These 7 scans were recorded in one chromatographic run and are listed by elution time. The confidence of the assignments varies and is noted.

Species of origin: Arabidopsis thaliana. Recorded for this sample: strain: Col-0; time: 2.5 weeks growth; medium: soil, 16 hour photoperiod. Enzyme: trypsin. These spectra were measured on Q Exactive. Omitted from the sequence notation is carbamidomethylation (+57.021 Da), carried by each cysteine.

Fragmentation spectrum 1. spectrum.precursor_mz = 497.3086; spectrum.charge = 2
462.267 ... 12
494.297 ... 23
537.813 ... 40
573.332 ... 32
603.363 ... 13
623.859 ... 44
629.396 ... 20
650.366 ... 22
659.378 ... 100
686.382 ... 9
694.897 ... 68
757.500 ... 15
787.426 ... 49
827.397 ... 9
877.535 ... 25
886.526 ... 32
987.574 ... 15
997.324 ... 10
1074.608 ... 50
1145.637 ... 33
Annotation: -
Sequence: unknown
Measured neutral mass: 992.603 Da

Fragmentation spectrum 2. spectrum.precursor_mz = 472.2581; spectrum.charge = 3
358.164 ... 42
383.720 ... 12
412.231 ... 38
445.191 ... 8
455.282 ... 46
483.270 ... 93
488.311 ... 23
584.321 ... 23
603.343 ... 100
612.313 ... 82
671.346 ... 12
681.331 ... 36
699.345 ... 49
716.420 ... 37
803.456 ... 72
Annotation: y_4+ = 488.311, y_5+ +D = 603.343, y_6+ +L = 716.420, y_7+ +S = 803.456, b_4+ = 412.231, b_5+ +A = 483.270, b_6+ +E = 612.313, b_7+ +S = 699.345, b_7-H2O+ = 681.331, a_6+ = 584.321, internal-LDE = 358.164
Sequence: ARPSAESLDELVK
Chance of being right: 99%
Monoisotopic mass: 1413.7464 Da; Measured neutral mass: 1413.752 Da

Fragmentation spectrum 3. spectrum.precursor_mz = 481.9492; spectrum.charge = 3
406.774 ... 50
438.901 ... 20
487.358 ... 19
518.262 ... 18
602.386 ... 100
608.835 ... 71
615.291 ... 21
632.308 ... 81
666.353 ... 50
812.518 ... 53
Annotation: y_4+ = 487.358, y_5+ +D = 602.386, y_7+ +PL = 812.518, b_4+ = 518.262, b_5+ +N = 632.308, b_5-NH3+ = 615.291
Sequence: M(+15.99)KELNPLDVLKK
Chance of being right: 90%
Monoisotopic mass: 1442.8167 Da; Measured neutral mass: 1442.826 Da

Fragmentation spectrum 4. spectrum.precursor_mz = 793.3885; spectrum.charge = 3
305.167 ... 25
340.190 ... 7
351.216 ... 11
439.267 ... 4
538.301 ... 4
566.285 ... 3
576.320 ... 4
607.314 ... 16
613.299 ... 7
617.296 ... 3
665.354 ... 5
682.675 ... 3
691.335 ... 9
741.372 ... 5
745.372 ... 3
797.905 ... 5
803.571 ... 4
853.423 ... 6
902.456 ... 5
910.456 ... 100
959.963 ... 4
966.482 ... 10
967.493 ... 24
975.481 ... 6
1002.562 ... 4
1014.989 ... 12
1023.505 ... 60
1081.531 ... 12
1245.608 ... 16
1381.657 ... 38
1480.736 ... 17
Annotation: y_5+ = 613.299, y_8+ +PKE = 967.493, y_9+ +N = 1081.531, y_11+ +HY = 1381.657, y_11++ = 691.335, y_12+ +V = 1480.736, y_15++ +PEI = 910.456, y_17++ +PE = 1023.505, y_17-NH3++ = 1014.989, internal-PEI = 340.190, internal-PEPEI = 566.285, internal-PEIVH = 576.320, internal-PKEFD = 617.296, internal-PEPEIV = 665.354
Sequence: AGGFPEPEIVHYNPKEFDFGK
Chance of being right: 90%
Monoisotopic mass: 2377.1379 Da; Measured neutral mass: 2377.144 Da

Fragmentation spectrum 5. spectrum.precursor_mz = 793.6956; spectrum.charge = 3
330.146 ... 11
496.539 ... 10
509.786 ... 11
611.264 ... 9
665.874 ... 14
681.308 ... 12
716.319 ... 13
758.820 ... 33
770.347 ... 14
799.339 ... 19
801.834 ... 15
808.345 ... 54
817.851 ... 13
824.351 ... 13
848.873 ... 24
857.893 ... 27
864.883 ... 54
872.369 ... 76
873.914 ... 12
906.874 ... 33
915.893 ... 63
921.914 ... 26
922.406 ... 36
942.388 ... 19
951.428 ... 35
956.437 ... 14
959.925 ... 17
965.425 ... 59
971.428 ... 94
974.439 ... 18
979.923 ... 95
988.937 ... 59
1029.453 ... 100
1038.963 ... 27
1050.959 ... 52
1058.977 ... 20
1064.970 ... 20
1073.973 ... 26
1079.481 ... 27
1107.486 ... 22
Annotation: -
Sequence: unassigned
Measured neutral mass: 2378.065 Da

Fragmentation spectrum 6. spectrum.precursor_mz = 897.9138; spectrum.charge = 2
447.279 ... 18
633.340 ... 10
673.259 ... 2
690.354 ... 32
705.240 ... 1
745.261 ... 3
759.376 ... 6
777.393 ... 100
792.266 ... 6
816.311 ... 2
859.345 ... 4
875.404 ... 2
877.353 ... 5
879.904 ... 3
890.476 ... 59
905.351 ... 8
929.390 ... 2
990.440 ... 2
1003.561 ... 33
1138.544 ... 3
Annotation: -
Sequence: no peptide assigned
Measured neutral mass: 1793.813 Da

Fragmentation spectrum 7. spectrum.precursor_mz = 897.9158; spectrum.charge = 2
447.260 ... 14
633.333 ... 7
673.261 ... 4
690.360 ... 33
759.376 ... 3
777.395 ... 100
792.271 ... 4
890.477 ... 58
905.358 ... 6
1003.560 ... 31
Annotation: y_6+ = 792.271, y_7+ +L = 905.358, b_7+ = 777.395, b_8+ +L = 890.477, b_9+ +L = 1003.560, b_11++ +DF = 633.333, b_7-H2O+ = 759.376
Sequence: M(+15.99)ALSTEKLLDFSDT(+79.97)K
Chance of being right: 15%
Other candidates: M(+15.99)ALSTEKLLDFS(+79.97)DTK [10%]
Measured neutral mass: 1793.817 Da